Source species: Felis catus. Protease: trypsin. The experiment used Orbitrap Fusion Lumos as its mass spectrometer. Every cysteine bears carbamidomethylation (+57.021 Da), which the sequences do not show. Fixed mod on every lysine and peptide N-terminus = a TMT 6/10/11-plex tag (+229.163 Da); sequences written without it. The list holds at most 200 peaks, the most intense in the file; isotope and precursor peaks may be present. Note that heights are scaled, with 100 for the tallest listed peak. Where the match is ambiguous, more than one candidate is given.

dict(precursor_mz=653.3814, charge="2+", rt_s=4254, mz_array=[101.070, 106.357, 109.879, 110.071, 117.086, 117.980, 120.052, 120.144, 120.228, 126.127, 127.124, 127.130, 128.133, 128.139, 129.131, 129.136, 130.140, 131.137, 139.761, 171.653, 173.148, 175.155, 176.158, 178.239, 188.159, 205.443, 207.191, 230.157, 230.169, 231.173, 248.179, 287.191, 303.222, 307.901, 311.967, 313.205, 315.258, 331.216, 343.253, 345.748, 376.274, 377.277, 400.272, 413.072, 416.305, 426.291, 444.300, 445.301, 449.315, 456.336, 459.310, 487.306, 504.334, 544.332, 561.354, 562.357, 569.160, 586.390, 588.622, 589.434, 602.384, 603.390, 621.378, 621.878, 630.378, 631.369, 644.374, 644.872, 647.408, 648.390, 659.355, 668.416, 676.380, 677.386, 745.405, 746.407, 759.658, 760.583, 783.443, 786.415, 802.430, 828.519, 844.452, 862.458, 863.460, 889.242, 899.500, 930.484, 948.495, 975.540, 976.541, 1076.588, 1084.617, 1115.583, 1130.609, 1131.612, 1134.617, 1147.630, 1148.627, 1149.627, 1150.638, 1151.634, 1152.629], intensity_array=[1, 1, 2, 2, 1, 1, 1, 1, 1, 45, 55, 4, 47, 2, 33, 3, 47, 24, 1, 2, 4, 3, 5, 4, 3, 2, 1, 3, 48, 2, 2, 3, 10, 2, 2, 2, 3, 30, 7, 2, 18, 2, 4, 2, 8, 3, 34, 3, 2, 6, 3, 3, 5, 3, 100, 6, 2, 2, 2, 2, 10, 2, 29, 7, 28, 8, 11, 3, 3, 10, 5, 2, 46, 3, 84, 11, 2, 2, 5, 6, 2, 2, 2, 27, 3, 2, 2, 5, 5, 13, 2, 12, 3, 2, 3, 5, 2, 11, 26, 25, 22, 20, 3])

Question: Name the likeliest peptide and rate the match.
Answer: TLWN[+0.9840]GQK
Confidence in the match: high, 99%

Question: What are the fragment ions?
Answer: 101.07 imm(Q); 126.13 tag reporter; 127.12 tag reporter; 127.13 tag reporter; 128.13 tag reporter; 128.14 tag reporter; 129.13 tag reporter; 129.14 tag reporter; 130.14 tag reporter; 131.14 tag reporter; 230.17 whole tag; 231.17 whole tag 13C; 303.22 a1; 331.22 b1; 376.27 y1; 377.28 y1 13C; 416.31 a2; 426.29 b2-H2O; 444.30 b2; 445.30 b2 13C; 487.31 y2-NH3; 504.33 y2; 544.33 y3-NH3; 561.35 y3; 562.36 y3 13C; 602.38 a3; 603.39 a3 13C; 630.38 b3; 644.37 prec-H2O^2; 644.87 prec-H2O^2 13C; 659.36 y4-NH3; 676.38 y4; 677.39 y4 13C; 745.41 b4; 746.41 b4 13C; 802.43 b5; 862.46 y5; 863.46 y5 13C; 930.48 b6; 975.54 y6; 976.54 y6 13C

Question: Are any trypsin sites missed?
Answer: Zero missed sites.